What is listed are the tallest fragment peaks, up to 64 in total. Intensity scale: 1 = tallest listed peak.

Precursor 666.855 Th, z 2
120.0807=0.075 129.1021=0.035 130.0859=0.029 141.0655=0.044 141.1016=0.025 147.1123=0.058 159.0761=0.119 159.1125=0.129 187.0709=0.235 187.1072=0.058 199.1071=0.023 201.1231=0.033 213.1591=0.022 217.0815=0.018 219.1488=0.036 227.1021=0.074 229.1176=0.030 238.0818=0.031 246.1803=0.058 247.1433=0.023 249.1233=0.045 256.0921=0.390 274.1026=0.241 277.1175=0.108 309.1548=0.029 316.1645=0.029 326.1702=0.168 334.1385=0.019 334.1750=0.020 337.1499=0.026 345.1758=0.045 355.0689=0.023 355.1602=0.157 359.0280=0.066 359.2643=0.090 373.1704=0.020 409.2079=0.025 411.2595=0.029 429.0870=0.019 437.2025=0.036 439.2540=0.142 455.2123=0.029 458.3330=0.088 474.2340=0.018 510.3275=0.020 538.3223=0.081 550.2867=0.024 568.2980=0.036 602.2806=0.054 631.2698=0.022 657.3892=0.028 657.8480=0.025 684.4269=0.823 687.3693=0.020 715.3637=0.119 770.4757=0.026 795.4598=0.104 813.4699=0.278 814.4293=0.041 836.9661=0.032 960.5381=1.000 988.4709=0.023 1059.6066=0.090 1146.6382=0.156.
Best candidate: GESVFEPEVLVK, probability 99%
Monoisotopic mass: 1331.6973 Da
Intensity explained: 86%
Backbone bonds with an ion: 9 of 11
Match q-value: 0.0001
From protein: Response regulator protein VraR (vraR, Q7A2Q1)
Protein positions: 122-133
Organism: Staphylococcus aureus
Precursor neutral mass: 1331.695 Da
What each peak is: 120.0807 Imm-F; 129.1021 y1-H2O; 130.0859 y1-NH3; 147.1123 y1; 159.0761 a2; 159.1125 internal-SV-CO; 187.0709 b2; 187.1072 internal-SV; 199.1071 internal-EP-CO; 201.1231 internal-EV-CO; 213.1591 internal-VL; 217.0815 internal-ES; 219.1488 internal-VF-CO; 227.1021 internal-EP; 229.1176 internal-EV; 246.1803 y2; 247.1433 internal-VF; 249.1233 internal-FE-CO; 256.0921 b3-H2O; 274.1026 b3; 277.1175 internal-FE; 316.1645 internal-SVF-H2O; 326.1702 internal-PEV; 334.1750 internal-SVF; 345.1758 a4; 355.1602 b4-H2O; 359.2643 y3; 373.1704 b4; 439.2540 internal-PEVL; 455.2123 internal-EPEV; 458.3330 y4; 538.3223 internal-PEVLV; 631.2698 b6-H2O; 657.8480 precursor-H2O^2; 684.4269 y6; 795.4598 y7-H2O; 813.4699 y7; 960.5381 y8; 1059.6066 y9; 1146.6382 y10

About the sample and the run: The sample derives from Staphylococcus aureus. The study asks how host-mediated stress (acidic pH, neutrophils, murine abscesses) and antibiotic treatment promote antibiotic-tolerant persisters in Staphylococcus aureus. Proteomics of insoluble protein fractions was used to link protein aggregation with dormancy and regrowth. Recorded for this sample: extract: insoluble protein fraction, trypsin digest. For digestion, trypsin was used. Analysis was carried out on Q Exactive.